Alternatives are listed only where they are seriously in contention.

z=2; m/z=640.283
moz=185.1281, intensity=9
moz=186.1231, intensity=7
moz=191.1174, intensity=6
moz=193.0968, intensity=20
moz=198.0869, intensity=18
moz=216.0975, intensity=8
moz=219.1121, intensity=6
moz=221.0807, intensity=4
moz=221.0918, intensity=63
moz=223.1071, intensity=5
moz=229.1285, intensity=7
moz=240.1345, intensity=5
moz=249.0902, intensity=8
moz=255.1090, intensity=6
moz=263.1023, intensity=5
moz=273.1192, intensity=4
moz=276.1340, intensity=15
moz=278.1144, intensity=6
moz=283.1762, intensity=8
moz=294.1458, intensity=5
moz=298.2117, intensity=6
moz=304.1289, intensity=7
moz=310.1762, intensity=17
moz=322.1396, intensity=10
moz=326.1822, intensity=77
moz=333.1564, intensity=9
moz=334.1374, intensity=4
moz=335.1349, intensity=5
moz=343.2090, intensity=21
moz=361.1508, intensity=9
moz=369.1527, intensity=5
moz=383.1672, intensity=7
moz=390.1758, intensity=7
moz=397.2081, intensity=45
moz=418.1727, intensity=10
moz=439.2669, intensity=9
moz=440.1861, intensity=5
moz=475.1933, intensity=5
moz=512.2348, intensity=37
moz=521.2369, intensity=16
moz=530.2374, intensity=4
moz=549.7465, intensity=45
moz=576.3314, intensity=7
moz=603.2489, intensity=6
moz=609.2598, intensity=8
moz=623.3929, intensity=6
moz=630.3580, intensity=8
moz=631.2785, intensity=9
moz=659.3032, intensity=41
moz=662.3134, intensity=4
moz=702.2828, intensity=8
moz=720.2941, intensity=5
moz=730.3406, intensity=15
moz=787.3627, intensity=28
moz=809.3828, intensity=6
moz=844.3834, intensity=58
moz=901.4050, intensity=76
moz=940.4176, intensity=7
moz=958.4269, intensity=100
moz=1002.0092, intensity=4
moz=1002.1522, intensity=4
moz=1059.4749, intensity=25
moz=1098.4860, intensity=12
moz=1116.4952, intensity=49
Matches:
- YGTGGGGAFDSYK, probability 99%
Modified residues: none; Chemical formula: C57H78N14O20; Intensity explained: 75%; Cleavages seen: 11 of 12; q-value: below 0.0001; From protein: TonB C-terminal domain-containing protein (CT0635, Q8KEQ1); Organism: Chlorobaculum tepidum
Fragment ions: 958.4269 -> y10 | 901.4050 -> y9 | 221.0918 -> b2 | 844.3834 -> y8 | 1116.4952 -> y12 | 397.2081 -> y3 | 549.7465 -> y12-H2O(2+) | 659.3032 -> y5 | 512.2348 -> y4 | 787.3627 -> y7 | 1059.4749 -> y11 | 193.0968 -> a2 | 198.0869 -> internal-GTG-H2O | 310.1762 -> y2 | 521.2369 -> y11-H2O(2+) | 730.3406 -> y6 | 276.1340 -> internal-GAF | 1098.4860 -> y12-H2O | 418.1727 -> b5-H2O | 322.1396 -> b3 | 333.1564 -> internal-GGAF | 631.2785 -> prec-H2O(2+) | 361.1508 -> b4-H2O | 216.0975 -> internal-GTG | 304.1289 -> b3-H2O | 940.4176 -> y10-H2O | 603.2489 -> b8-H2O | 191.1174 -> internal-AF-CO | 219.1121 -> internal-AF | 294.1458 -> a3 | 475.1933 -> b6-H2O | 263.1023 -> internal-FD | 273.1192 -> internal-GTGG | 334.1374 -> internal-AFD | 530.2374 -> y11(2+)

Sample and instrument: Sampled organism(s): Chlorobaculum tepidum TLS. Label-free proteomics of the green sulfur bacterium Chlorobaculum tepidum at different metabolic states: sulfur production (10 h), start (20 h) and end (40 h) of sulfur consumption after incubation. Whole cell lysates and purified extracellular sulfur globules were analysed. Sample conditions: material: whole cell lysate; time: 40 hours post incubation. Proteolysis was carried out with trypsin. The peptide ions were fragmented by HCD.